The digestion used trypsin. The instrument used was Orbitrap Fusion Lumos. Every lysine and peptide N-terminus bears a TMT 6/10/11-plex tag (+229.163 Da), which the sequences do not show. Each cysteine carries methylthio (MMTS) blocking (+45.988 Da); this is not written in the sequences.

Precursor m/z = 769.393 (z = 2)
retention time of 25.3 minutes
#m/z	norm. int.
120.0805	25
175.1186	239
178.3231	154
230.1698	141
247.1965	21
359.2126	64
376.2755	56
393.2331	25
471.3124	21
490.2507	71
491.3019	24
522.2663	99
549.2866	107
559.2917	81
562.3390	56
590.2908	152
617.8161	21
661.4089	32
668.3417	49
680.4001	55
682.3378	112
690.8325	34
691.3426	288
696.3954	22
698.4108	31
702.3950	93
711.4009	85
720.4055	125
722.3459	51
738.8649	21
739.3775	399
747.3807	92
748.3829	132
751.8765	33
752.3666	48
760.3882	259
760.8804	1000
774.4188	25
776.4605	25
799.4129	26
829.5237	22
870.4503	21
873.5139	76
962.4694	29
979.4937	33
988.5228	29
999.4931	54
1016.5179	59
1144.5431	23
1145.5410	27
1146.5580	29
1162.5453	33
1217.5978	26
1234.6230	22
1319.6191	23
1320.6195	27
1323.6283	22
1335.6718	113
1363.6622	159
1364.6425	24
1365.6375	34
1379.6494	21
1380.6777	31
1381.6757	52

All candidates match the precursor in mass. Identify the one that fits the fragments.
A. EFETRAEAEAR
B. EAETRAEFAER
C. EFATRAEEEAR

Best fit: B

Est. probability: 99%
Assignments: imm(F) (120.08), y(1) (175.12), cleaved tag (230.17), b(1) (359.21), y(8) 2+ (490.25), y(4) (522.27), b(3) (559.29), y(10) 2+ (590.29), b(9) 2+ (617.82), b(10) 2+ (682.34), y(6) (722.35), prec-H2O 2+ (760.39), prec-NH3 2+ (760.88), b(5)-NH3 (799.41), b(6)-NH3 (870.45), y(8)-NH3 (962.47), y(8) (979.49), a(7) (988.52), b(7)-NH3 (999.49), b(7) (1016.52), b(8)-NH3 (1146.56), y(10)-NH3 (1162.55), b(9)-NH3 (1217.60), b(9) (1234.62), a(10) (1335.67), b(10) (1363.66)